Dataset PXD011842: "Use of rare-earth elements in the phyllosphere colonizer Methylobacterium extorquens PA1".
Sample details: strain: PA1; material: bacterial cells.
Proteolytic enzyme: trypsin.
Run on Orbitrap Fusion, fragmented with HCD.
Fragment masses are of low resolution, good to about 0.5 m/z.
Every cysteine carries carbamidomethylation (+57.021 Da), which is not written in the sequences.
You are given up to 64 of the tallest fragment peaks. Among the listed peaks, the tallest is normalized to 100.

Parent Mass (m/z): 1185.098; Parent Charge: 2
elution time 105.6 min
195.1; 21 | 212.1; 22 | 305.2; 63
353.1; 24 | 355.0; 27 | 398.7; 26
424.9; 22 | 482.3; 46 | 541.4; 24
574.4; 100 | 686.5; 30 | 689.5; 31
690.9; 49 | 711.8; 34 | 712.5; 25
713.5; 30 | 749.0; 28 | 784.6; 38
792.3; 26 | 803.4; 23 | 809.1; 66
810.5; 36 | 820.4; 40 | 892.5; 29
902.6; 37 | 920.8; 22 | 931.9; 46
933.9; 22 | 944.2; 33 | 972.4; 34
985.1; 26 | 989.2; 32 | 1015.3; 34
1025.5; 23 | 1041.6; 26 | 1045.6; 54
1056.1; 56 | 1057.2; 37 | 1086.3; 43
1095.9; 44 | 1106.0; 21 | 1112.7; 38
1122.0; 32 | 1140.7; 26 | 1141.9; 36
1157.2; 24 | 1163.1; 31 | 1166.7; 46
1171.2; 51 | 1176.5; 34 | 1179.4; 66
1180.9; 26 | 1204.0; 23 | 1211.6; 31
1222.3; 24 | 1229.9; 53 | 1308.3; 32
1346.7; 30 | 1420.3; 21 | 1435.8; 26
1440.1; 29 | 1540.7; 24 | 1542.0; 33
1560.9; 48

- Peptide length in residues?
  Residues: 23.

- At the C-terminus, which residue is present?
  That is lysine (K).

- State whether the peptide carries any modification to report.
  Yes, the peptide is modified: cyclisation to pyroglutamate on the N-terminus.

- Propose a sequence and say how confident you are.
  (-17.03)-QAAEVQKATDDAINEIDGVLASK
Conf.: very strong

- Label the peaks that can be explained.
  y6 at 574.4, y3 at 305.2, y10 at 1045.6, y12 at 1229.9, y15 at 1560.9, b5 at 482.3, parent-H2O^2 at 1176.5, b12 at 1211.6, y7 at 689.5, b9-H2O at 892.5, b8-NH3 at 792.3, b11 or y11-H2O at 1140.7, y19-H2O^2 at 985.1, b10 at 1025.5

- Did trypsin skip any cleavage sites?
  1, namely after K7.

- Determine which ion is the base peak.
  Assignment for m/z 574.4: y6, i.e. the last 6 residues (GVLASK), charge 1+.

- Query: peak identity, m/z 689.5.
  You are looking at y7 at m/z 689.5, which corresponds to the last 7 residues (DGVLASK), charge 1+.

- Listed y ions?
  y3, y6, y7, y10, y12 and y15.